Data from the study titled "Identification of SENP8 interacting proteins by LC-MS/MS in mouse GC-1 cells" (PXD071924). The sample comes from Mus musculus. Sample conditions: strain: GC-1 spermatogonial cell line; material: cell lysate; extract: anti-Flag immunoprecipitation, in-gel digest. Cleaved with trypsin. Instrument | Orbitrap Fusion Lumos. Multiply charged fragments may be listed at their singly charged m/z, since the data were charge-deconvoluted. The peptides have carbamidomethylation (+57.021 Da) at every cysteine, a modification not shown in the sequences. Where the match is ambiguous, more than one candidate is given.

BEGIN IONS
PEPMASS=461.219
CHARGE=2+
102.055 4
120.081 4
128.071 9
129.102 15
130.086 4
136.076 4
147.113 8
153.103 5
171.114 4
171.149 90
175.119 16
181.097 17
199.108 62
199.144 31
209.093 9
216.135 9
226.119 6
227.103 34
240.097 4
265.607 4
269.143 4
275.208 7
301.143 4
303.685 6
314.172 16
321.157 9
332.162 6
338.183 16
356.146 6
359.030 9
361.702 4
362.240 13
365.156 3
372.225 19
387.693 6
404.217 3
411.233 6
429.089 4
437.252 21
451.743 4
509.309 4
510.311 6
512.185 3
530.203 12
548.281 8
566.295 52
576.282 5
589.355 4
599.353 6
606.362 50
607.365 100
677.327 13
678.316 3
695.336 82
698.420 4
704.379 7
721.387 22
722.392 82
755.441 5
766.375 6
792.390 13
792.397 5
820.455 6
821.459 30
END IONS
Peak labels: y5 695.336, a2 199.108, y4 566.295, b2 227.103, y3 437.252, y2 338.183, y1 175.119, y5-H2O 677.327, b2-H2O 209.093, a1 128.071, y2-NH3 321.157, y4-H2O 548.281, b3 356.146, y6 766.375, imm. Y 136.076, imm. E 102.055, y5-NH3 678.316
Peptide call: [Delta:H(2)C(2)]-EAEEVYR 85%; none of these 15%
Theoretical neutral mass: 920.4240 Da; Intensity explained: 34%; Bond coverage: 6 of 6; Source protein: Putative RNA-binding protein Luc7-like 2 (Luc7l2, Q7TNC4); Taxon: Mus musculus; Measured neutral mass: 920.423 Da